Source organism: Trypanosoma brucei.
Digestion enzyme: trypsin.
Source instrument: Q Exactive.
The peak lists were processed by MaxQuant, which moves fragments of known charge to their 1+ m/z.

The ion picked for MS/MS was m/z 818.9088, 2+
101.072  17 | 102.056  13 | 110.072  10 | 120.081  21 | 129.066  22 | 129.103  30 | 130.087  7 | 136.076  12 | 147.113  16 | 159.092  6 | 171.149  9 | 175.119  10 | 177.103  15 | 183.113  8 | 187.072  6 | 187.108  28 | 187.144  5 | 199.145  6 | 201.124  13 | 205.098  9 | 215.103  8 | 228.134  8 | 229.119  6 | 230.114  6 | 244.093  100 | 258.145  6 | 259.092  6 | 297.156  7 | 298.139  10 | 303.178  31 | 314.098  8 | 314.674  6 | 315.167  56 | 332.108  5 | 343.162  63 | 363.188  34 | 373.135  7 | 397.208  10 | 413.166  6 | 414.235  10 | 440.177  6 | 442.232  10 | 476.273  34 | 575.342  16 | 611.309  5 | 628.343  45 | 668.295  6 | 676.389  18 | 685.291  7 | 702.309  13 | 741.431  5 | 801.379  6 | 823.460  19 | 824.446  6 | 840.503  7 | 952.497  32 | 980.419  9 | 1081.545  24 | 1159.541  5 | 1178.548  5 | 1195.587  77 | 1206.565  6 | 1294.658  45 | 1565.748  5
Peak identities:
147.113 → y1 +K
363.188 → y3 +SE
476.273 → y4 +L
575.342 → y5 +V
676.389 → y6 +T
823.460 → y7 +F
952.497 → y8 +E
1081.545 → y9 +E
1195.587 → y10 +N
1294.658 → y11 +V
129.066 → b2 +GA
244.093 → b3 +D
343.162 → b4 +V
442.232 → b5 +V
129.103 → y1-H2O
130.087 → y1-NH3
258.145 → y2-H2O
668.295 → b7-NH3
101.072 → a2
315.167 → a4
414.235 → a5
171.149 → internal VV-CO
183.113 → internal TV-H2O
187.072 → internal AD
187.108 → internal DV-CO
199.145 → internal VV
201.124 → internal TV
215.103 → internal DV
259.092 → internal EE
373.135 → internal NEE
102.056 → immonium E
120.081 → immonium F
Best match: GADVVNEEFTVLSEK
Estimated confidence: secure, 99%
Runners-up: none close
Modified residues: none; Formula: C71H113N17O27; Monoisotopic mass: 1635.7992 Da; Precursor error: +2.4 ppm; Share of listed intensity explained: 72%; Backbone bonds with an ion: 12 of 14; From protein: Thioredoxin domain-containing protein (Tb07.26A24.810, Q57X68); Residues: 53-67; Organism: Trypanosoma brucei